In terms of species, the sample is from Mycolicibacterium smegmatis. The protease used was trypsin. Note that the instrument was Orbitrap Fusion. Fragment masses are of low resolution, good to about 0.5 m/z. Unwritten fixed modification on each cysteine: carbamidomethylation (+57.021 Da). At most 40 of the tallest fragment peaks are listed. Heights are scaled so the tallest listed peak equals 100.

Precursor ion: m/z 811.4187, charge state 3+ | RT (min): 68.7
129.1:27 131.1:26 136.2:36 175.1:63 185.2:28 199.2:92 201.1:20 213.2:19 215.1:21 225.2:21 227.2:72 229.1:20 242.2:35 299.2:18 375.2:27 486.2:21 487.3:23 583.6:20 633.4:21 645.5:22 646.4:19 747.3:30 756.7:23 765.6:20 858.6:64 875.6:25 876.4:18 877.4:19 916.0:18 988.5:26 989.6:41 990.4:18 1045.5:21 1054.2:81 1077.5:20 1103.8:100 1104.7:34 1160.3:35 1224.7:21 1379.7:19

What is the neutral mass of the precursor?
Result 2431.234 Da; calc: (m/z − 1.00728) × 3.

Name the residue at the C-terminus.
Arginine, written R.

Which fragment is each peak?
y21^2 1103.8 | a2 199.2 | y20^2 1054.2 | b2 227.2 | y17^2 858.6 | y1 175.1 | y19^2 989.6 | y22^2 1160.3 | y7 747.3 | y3 375.2 | y9 988.5 | y8 875.6 | y20-17^2 or y20-18^2 1045.5 | y2-17 229.1 | y8+i 876.4 | y18^2 916.0

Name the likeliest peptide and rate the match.
ILVEFDGRPSASTALQTGVDEAR
Probability: 99%

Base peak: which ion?
You are looking at y21^2 at m/z 1103.8, which corresponds to the last 21 residues (VEFDGRPSASTALQTGVDEAR), charge 2+.